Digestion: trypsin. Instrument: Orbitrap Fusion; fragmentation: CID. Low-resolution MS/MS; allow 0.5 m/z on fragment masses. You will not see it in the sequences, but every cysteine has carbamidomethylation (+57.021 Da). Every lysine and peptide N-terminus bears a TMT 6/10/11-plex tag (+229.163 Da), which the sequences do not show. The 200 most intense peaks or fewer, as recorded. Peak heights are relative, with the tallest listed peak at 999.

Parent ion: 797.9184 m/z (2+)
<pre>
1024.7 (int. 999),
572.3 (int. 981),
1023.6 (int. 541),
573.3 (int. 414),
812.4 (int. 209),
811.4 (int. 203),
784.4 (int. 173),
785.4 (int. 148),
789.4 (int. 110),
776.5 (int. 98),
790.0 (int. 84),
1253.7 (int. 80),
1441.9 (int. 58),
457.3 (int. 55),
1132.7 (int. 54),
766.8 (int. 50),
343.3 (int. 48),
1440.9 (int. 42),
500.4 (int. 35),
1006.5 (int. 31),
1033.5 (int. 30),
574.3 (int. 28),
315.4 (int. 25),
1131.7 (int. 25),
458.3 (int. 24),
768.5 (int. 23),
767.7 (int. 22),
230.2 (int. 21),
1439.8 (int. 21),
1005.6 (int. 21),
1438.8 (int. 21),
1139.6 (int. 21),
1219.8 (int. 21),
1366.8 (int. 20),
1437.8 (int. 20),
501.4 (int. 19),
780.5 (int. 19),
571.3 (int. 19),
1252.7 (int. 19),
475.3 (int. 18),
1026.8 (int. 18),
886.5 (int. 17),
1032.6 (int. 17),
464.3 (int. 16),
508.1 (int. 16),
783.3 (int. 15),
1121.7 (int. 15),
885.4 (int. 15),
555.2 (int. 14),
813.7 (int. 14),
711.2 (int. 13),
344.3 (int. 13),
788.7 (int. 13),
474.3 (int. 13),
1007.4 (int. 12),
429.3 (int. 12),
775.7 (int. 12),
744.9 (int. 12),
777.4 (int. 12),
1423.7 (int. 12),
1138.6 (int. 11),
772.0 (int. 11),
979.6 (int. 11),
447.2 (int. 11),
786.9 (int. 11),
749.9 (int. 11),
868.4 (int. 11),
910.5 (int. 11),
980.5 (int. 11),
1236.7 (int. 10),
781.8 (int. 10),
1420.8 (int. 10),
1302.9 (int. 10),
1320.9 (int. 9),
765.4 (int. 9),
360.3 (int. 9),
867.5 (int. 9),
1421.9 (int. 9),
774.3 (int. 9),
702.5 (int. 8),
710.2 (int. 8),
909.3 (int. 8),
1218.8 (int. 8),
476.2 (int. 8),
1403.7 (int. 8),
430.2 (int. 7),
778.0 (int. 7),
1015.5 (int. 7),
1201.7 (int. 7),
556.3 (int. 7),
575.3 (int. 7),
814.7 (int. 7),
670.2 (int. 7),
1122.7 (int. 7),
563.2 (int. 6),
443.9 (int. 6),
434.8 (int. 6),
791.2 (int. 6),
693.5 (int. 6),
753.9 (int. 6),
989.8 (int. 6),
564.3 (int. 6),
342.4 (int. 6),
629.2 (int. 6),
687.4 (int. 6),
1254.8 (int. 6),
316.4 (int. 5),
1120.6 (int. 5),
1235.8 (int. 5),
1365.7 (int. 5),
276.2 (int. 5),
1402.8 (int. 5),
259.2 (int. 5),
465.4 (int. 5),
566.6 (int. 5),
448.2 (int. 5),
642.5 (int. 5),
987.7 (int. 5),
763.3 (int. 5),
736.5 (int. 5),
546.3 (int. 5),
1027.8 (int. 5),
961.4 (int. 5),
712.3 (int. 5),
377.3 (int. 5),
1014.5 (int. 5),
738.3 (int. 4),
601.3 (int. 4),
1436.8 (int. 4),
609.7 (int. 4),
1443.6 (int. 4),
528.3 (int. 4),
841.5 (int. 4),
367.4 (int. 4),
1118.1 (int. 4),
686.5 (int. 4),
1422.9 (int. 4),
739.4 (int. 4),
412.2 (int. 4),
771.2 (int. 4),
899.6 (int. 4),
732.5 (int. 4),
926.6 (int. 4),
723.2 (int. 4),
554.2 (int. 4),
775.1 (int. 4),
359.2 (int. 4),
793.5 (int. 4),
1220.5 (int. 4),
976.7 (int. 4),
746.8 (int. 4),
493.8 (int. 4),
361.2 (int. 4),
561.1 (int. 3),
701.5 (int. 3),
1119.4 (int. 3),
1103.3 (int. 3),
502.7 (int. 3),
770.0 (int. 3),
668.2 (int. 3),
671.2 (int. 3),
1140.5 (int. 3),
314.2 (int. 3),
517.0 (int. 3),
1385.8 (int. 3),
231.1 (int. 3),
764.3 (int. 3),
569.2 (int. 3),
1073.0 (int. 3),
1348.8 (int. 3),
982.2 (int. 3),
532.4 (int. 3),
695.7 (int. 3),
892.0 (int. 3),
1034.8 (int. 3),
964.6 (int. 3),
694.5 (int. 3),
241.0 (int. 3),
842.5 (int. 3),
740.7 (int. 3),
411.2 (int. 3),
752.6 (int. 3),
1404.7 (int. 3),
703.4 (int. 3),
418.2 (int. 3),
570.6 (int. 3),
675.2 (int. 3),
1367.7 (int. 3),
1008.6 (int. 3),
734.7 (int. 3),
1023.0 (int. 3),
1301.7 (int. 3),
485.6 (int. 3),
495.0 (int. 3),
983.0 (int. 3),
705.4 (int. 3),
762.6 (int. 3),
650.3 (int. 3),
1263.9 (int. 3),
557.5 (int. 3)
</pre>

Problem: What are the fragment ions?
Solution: 572.3 = b3 | 1023.6 = y9 | 573.3 = b3 iso1 | 811.4 = y7 | 784.4 = b5 | 457.3 = b2 | 343.3 = b1 | 1006.5 = y9-NH3 | 315.4 = a1 | 1131.7 = b8 | 1005.6 = y9-H2O | 1007.4 = y9-NH3 iso1

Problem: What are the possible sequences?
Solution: LNDPDTFVSTTR
Certainty: 99%

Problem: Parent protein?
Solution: RNA-binding protein 28 (PAPYR_408, A0ABQ8UX37), residues 205 to 216.

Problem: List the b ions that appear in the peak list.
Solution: b1, b2, b3, b5 and b8.

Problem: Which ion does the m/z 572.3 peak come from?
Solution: The peak at m/z 572.3 comes from b3, that is, the first 3 residues (LND), charge 1+.

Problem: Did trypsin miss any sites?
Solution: Missed sites: 0.